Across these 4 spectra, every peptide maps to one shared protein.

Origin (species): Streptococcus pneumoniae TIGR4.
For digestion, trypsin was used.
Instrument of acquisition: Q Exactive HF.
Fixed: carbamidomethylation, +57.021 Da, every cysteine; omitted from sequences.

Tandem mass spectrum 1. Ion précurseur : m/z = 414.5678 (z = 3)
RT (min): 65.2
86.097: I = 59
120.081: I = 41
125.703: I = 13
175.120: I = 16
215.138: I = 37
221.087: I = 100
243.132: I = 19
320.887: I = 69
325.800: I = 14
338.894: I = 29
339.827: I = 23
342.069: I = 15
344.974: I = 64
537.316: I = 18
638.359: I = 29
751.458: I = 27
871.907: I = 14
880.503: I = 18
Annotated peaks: 175.120 -> y1 +R, 537.316 -> y4 +SFK, 638.359 -> y5 +T, 751.458 -> y6 +L, 880.503 -> y7 +E, 86.097 -> imm. L/I, 120.081 -> imm. F
Putative IDs:
1. TFIELTSFKR (98%)

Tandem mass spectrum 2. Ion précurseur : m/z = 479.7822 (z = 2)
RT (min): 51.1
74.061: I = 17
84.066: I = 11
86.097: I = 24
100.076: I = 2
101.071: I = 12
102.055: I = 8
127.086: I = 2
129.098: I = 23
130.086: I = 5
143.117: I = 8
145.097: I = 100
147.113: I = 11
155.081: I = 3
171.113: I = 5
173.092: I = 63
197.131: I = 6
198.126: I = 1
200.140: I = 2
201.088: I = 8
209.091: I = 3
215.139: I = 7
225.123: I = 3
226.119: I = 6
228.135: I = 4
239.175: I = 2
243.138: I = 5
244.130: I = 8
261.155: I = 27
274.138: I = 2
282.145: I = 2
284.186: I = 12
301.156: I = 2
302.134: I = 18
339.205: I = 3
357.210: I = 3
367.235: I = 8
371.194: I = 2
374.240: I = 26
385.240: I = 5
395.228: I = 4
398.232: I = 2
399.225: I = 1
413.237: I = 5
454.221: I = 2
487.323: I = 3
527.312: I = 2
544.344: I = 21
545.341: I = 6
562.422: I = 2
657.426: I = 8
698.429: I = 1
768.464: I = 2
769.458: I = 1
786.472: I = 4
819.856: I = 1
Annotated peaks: 147.113 -> y1 +K, 261.155 -> y2 +N, 374.240 -> y3 +L, 487.323 -> y4 +I, 544.344 -> y5 +G, 657.426 -> y6 +I, 786.472 -> y7 +E, 173.092 -> b2 +TA, 302.134 -> b3 +E, 130.086 -> y1-NH3, 244.130 -> y2-NH3, 357.210 -> y3-NH3, 527.312 -> y5-NH3, 768.464 -> y7-H2O, 155.081 -> b2-H2O, 74.061 -> a1, 145.097 -> a2, 274.138 -> a3, 143.117 -> int(IG-CO), 171.113 -> int(IG), 200.140 -> int(LN-CO), 201.088 -> int(AE), 228.135 -> int(LN), 371.194 -> int(AEIG), 413.237 -> int(EIGI), 86.097 -> imm. L/I, 102.055 -> imm. E
Putative IDs:
1. TAEIGILNK (99%)

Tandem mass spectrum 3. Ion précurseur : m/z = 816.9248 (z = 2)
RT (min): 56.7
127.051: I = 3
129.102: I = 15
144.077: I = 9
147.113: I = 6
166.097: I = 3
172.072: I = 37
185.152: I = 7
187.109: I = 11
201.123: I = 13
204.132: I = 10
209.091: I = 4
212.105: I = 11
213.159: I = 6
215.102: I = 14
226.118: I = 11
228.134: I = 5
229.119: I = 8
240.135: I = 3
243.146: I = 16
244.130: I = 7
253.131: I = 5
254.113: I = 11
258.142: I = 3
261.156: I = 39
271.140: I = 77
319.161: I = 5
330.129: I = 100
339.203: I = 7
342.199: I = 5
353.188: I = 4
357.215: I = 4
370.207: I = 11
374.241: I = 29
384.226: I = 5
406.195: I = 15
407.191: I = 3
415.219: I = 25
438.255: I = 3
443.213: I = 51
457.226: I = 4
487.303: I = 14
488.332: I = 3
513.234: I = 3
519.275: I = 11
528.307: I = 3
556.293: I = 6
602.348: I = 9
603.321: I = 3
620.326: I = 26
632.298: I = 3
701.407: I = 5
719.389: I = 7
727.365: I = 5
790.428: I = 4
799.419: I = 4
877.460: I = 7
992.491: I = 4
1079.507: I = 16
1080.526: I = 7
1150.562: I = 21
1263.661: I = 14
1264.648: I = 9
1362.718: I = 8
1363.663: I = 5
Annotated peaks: 147.113 -> y1 +K, 204.132 -> y2 +G, 319.161 -> y3 +D, 406.195 -> y4 +S, 519.275 -> y5 +L, 620.326 -> y6 +T, 719.389 -> y7 +V, 790.428 -> y8 +A, 877.460 -> y9 +S, 992.491 -> y10 +D, 1079.507 -> y11 +S, 1150.562 -> y12 +A, 1263.661 -> y13 +L, 1362.718 -> y14 +V, 172.072 -> b2 +NG, 271.140 -> b3 +V, 370.207 -> b4 +V, 129.102 -> y1-H2O, 187.109 -> y2-NH3, 253.131 -> b3-H2O, 254.113 -> b3-NH3, 353.188 -> b4-NH3, 144.077 -> a2, 243.146 -> a3, 201.123 -> int(VT), 213.159 -> int(VL)
Putative IDs:
1. NGVVLASDSAVTLSDGK (99%)

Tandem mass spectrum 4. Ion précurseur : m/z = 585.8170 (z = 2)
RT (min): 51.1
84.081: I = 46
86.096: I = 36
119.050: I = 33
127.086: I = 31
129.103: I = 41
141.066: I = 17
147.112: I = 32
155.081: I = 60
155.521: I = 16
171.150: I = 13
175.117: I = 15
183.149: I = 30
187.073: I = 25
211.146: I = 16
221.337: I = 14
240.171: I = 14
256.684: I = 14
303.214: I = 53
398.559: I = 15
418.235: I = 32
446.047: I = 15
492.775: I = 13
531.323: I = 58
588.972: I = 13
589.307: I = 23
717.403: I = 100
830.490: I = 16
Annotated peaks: 147.112 -> y1 +K, 303.214 -> y2 +R, 418.235 -> y3 +D, 531.323 -> y4 +I, 717.403 -> y5 +W, 830.490 -> y6 +I, 187.073 -> b2 +GE, 129.103 -> y1-H2O, 127.086 -> int(GP-CO), 155.081 -> int(GP), 183.149 -> int(PI-CO), 211.146 -> int(PI), 84.081 -> imm. K-NH3, 86.096 -> imm. L/I
Putative IDs:
1. GEGPIWIDRK (99%)

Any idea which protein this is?
Uncharacterized protein (SP_1145, A0A0H2UQ82).

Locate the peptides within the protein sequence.
TAEIGILNK (2-10), NGVVLASDSAVTLSDGK (11-27), TFIELTSFKR (340-349), GEGPIWIDRK (370-379).

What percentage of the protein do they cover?
46 of its 396 residues (12%).